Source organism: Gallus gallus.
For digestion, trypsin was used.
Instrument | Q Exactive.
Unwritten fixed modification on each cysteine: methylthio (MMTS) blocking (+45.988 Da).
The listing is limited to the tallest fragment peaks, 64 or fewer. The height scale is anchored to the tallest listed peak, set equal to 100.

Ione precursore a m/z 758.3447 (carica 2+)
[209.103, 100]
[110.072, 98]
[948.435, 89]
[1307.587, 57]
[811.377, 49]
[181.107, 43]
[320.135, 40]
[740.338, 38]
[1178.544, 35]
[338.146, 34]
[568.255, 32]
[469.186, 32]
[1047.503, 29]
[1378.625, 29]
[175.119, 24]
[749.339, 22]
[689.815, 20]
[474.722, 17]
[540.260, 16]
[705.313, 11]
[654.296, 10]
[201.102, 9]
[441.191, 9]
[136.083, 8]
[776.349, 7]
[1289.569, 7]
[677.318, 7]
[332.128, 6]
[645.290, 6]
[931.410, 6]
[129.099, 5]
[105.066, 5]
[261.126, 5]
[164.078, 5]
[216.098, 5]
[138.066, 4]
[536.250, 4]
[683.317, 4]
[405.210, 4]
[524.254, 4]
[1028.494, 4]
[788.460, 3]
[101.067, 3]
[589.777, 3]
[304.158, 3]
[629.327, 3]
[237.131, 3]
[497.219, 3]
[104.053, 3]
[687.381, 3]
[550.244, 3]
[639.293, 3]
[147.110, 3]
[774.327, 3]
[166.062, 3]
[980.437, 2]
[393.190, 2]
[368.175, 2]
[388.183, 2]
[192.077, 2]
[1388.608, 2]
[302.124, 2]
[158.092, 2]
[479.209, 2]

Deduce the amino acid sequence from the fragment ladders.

Charge 2+ and m/z 758.3447 put the neutral mass of the precursor at 1514.675 Da.

y series (read from the C-terminus; start 19.018, water plus a proton):
y1 175.119: +156.101 = R
y2 304.158: +129.039 = E
y3 405.210: +101.052 = T
y4 536.250: +131.040 = M
y5 683.317: +147.067 = F
y6 740.338: +57.021 = G
y7 811.377: +71.039 = A
y8 948.435: +137.058 = H
y9 1047.503: +99.068 = V
y10 1178.544: +131.041 = M
y11 1307.587: +129.043 = E
y12 1378.625: +71.038 = A
Spacing between the final y ion and MH+: 137.06 = H

For the b series, read from the N-terminus and start from a proton (1.007):
b2 209.103: +208.096 = a mass that would fit A + H
b3 338.146: +129.043 = E
b4 469.186: +131.040 = M
b5 568.255: +99.069 = V
b6 705.313: +137.058 = H
b7 776.349: +71.036 = A
b9 980.437: +204.088 = a mass that would fit F + G

Matched peptide: HAEMVHAGFMTER. Calculated mass: 1514.676 Da.

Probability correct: 0.99
Identified fragments: 175.119 y1 +R; 304.158 y2 +E; 405.210 y3 +T; 536.250 y4 +M; 683.317 y5 +F; 740.338 y6 +G; 811.377 y7 +A; 948.435 y8 +H; 474.722 y8^2; 1047.503 y9 +V; 524.254 y9^2; 1178.544 y10 +M; 589.777 y10^2; 1307.587 y11 +E; 654.296 y11^2; 1378.625 y12 +A; 689.815 y12^2; 209.103 b2 +HA; 338.146 b3 +E; 469.186 b4 +M; 568.255 b5 +V; 705.313 b6 +H; 776.349 b7 +A; 980.437 b9 +GF; 158.092 y1-17; 388.183 y3-17; 931.410 y8-17; 1289.569 y11-18; 645.290 y11-18^2; 320.135 b3-18; 550.244 b5-18; 181.107 a2; 441.191 a4; 540.260 a5; 677.318 a6; 749.339 precursor-18^2; 332.128 int. AEM; 368.175 int. MVH; 497.219 int. EMVH; 104.053 M immonium; 110.072 H immonium